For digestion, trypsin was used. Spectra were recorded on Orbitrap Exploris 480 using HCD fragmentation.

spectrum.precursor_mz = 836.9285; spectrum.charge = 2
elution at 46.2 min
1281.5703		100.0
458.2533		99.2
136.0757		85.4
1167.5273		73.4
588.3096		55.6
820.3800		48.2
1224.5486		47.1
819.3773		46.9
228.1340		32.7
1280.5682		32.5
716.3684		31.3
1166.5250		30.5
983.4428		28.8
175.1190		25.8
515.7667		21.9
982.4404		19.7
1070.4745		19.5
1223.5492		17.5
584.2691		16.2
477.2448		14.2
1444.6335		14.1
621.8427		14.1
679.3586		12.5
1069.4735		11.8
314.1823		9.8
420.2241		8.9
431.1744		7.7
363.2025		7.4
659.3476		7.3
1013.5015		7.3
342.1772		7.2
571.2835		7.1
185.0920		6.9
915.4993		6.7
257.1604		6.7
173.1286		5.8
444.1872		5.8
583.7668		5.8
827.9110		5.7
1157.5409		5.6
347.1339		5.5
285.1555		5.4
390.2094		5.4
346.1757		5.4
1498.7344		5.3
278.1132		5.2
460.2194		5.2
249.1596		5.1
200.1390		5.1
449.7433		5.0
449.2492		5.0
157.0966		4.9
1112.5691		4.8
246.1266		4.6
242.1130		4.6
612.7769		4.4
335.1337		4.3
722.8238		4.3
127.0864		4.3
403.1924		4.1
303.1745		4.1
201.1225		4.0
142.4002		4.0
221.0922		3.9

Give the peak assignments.
ion	m/z
y1	175.1190
y7	915.4993
y7(2+)	458.2533
y8(2+)	515.7667
y10(2+)	621.8427
y11(2+)	679.3586
b2	201.1225
b4	431.1744
b10	1157.5409
b13	1498.7344
y7-H2O(2+)	449.2492
y7-NH3(2+)	449.7433
y8-NH3	1013.5015
y9-NH3	1112.5691
a2	173.1286

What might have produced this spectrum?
{"SLDDIVN(deam)QRDIVER": "confident"}

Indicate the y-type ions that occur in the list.
y1, y7, y8, y10 and y11.